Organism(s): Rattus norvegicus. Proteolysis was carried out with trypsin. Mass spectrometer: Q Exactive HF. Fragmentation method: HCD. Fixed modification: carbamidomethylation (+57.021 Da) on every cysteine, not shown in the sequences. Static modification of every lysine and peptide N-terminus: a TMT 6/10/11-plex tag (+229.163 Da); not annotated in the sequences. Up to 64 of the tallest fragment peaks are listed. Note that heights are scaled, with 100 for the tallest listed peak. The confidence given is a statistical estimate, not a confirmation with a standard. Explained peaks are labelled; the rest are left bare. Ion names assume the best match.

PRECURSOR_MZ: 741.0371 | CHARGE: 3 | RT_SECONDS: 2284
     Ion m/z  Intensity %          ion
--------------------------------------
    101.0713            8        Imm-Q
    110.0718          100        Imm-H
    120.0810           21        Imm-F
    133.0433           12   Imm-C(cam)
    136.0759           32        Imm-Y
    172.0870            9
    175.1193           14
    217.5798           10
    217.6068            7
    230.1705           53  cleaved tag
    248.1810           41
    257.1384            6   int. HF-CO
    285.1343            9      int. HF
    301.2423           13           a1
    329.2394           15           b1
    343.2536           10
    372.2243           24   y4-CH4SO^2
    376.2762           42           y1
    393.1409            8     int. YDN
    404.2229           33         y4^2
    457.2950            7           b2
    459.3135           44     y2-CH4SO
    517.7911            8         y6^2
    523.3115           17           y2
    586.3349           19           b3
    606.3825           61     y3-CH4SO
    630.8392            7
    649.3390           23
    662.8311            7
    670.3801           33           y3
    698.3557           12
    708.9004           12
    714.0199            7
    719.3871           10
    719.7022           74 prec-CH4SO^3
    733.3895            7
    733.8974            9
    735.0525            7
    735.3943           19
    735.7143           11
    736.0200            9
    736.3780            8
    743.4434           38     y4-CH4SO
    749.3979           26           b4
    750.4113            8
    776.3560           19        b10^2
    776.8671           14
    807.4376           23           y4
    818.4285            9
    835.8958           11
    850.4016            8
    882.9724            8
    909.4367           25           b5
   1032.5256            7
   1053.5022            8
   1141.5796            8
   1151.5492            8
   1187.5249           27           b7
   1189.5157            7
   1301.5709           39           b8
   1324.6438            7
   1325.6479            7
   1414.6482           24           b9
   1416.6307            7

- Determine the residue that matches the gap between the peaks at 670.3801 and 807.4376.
  The spacing of 137.0575 matches histidine (H), whose residue mass is 137.0589.

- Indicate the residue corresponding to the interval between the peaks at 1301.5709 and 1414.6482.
  The peaks are 113.0773 apart, matching leucine or isoleucine (L/I) with residue mass 113.0841.

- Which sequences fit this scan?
    VQEYCYDNIHFM[Oxidation]K (99%)

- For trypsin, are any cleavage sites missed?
  No, none.